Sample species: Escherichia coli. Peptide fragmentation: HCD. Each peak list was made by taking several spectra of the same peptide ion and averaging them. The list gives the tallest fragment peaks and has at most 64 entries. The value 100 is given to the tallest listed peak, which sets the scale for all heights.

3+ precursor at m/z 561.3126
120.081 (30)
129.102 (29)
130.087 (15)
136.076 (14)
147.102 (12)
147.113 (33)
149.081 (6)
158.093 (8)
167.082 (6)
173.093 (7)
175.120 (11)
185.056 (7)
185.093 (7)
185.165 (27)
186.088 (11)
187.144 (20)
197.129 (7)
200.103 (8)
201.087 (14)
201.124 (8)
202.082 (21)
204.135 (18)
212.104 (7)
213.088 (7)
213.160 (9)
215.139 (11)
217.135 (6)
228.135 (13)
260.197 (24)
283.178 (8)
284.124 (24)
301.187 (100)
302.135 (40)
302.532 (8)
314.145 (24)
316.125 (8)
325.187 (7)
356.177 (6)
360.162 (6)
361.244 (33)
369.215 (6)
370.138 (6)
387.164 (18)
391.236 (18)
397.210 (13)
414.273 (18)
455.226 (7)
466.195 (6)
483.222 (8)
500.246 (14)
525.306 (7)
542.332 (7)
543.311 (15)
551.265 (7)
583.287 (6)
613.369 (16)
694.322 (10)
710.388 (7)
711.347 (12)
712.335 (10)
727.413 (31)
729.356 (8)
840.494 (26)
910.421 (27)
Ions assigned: y1 (147.113); y2 (204.135); y3 (301.187); y4 (414.273); y5 (542.332); y6 (613.369); y7 (727.413); y8 (840.494); b2 (202.082); b3 (316.125); b4 (387.164); b5 (500.246); b7 (729.356); y1-H2O (129.102); y1-NH3 (130.087); y3-H2O (283.178); y5-NH3 (525.306); y7-NH3 (710.388); b2-NH3 (185.056); b4-NH3 (370.138); b5-NH3 (483.222); b7-H2O (711.347); b7-NH3 (712.335); int NA-CO (158.093); int NA (186.088); int TI-CO (187.144); int TI-H2O (197.129); int AQ (200.103); int TI (215.139); int IN (228.135); int NAQ (314.145)
Rank 1: SNNALQTIINAQLPGK
P(correct): 0.99
Mods: none
Elemental formula: C72H124N22O24
Monoisotopic mass: 1680.9159 Da
Intensity explained: 55%
Backbone bonds with an ion: 13 of 15